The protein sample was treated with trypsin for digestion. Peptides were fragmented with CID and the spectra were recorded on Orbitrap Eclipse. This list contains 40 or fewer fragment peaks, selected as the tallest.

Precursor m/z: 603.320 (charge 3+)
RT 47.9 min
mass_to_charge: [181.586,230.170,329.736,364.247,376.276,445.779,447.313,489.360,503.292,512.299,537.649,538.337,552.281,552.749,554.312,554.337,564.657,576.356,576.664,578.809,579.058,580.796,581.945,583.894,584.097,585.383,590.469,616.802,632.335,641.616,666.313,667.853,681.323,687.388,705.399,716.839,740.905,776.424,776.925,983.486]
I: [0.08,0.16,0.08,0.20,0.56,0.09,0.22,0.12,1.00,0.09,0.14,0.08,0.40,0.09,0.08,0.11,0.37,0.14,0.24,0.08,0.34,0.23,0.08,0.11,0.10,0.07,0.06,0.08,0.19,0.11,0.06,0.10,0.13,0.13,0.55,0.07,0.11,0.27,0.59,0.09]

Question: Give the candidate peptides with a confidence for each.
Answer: (+229.16)-K(+229.16)AS(+79.97)YDEEAK(+229.16)
How sure: very high, 99%

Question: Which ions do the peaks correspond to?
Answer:
mz,ion
230.170,intact tag
329.736,b2(2+)
364.247,b3-H3PO4(2+)
376.276,y1
445.779,b4-H3PO4(2+)
447.313,y2
503.292,b5-H3PO4(2+)
552.281,b5(2+)
576.356,y3
616.802,b6(2+)
632.335,b7-H3PO4(2+)
667.853,b8-H3PO4(2+)
681.323,b7(2+)
687.388,y4-H2O
705.399,y4
716.839,b8(2+)
983.486,y6